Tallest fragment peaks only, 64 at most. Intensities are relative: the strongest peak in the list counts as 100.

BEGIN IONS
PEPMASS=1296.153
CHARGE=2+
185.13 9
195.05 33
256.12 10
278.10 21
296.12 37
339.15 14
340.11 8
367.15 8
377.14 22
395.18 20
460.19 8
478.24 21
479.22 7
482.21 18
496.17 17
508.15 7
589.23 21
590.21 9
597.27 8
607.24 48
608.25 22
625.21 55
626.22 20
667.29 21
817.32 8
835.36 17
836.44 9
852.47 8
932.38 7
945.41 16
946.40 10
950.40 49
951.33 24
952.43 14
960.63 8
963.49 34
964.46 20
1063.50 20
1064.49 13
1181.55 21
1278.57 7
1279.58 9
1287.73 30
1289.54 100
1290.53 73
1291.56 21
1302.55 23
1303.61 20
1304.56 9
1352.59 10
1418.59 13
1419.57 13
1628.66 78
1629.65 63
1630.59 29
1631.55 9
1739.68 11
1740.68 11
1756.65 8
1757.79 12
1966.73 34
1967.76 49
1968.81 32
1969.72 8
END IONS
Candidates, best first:
1. GHTVTEPIQPLEPELPGEGQPEAR[+10.0083] | almost certain, 99%
Formula: C106[13C]6H177N27[15N]4O39; Theoretical neutral mass: 2590.2903 Da; Matched intensity: 71%; Bonds covered: 15 of 23; Organism: Homo sapiens; Observed mass: 2590.291 Da
Ions assigned:
185.13 y1
256.12 y2
482.21 y4
667.29 y6
950.40 y9
1063.50 y10
1289.54 y12
1418.59 y13
1628.66 y15
1756.65 y16
195.05 b2
296.12 b3
395.18 b4
496.17 b5
625.21 b6
835.36 b8
963.49 b9
1302.55 b12
932.38 y9-18
278.10 b3-18
377.14 b4-18
478.24 b5-18
607.24 b6-18
817.32 b8-18
945.41 b9-18
597.27 a6
479.22 b5-18 iso1
608.25 b6-18 iso1
626.22 b6 iso1
836.44 b8 iso1
951.33 y9 iso1
964.46 b9 iso1
1064.49 y10 iso1
1290.53 y12 iso1
1303.61 b12 iso1
1419.57 y13 iso1
1629.65 y15 iso1

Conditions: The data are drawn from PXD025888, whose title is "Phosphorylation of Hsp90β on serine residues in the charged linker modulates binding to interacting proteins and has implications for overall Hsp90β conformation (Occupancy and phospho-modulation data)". The analysed material came from Homo sapiens. Spectra from Orbitrap Fusion. Expect fragment mass errors of up to 0.5 m/z.